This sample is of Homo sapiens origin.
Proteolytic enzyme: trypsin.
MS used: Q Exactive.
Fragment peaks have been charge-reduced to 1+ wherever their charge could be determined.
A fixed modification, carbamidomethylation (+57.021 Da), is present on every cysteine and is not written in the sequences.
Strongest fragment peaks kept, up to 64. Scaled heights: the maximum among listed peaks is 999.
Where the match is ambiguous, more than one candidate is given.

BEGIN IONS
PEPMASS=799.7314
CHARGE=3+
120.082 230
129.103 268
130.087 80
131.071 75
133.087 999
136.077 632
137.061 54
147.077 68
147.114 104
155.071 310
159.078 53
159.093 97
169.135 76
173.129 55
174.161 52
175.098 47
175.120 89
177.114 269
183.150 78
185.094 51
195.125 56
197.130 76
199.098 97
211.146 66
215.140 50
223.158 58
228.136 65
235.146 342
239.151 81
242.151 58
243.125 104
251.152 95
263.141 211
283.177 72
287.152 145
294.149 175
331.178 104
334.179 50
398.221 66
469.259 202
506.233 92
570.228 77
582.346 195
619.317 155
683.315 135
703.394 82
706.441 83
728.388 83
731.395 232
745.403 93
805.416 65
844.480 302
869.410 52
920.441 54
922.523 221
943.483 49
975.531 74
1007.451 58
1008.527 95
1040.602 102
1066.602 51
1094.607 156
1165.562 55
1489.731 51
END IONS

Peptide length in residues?
It has 21 residues.

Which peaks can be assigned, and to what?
{"120.08": "Imm-F", "129.10": "y1-H2O", "130.09": "y1-NH3", "136.08": "Imm-Y", "147.11": "y1", "235.15": "a2", "263.14": "b2", "294.15": "y2", "334.18": "b3", "398.22": "int. FLH", "469.26": "int. AFLH", "506.23": "y4-CH4SO", "570.23": "y4", "619.32": "y5-CH4SO", "683.32": "y5", "703.39": "a6", "731.40": "b6", "805.42": "y7-CH4SO", "844.48": "b7", "869.41": "y7", "920.44": "y8-CH4SO", "1040.60": "b9", "1489.73": "y14-CH4SO"}

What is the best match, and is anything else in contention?
VYAFLHIPVQSASDSVLM(ox)EM(ox)K (99%)

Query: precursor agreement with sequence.
Error in ppm: -1.3 (calculated m/z 799.7325).